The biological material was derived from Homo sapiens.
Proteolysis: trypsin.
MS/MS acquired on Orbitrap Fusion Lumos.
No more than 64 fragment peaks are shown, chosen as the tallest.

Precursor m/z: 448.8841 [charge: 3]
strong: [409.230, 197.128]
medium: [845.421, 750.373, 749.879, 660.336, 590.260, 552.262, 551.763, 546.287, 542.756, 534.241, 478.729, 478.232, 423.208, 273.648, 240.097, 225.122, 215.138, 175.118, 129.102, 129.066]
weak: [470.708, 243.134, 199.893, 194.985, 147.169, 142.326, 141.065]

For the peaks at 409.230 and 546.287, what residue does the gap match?
The spacing comes out at 137.057. That corresponds to histidine (H), residue mass 137.059.

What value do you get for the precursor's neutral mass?
1343.630 Da [(m/z − 1.00728) × 3].

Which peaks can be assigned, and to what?
175.118 [y(1)+], 215.138 [a(2)+], 225.122 [b(2)-H2O+], 243.134 [b(2)+], 273.648 [y(4)++], 409.230 [y(3)+], 423.208 [y(7)++], 478.729 [y(8)-NH3++], 542.756 [y(9)-H2O++], 546.287 [y(4)+], 551.763 [y(9)++], 552.262 [y(9)++ isotope], 660.336 [y(5)+], 845.421 [y(7)+]

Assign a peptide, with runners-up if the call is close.
ELEQNANHPHR (0.99)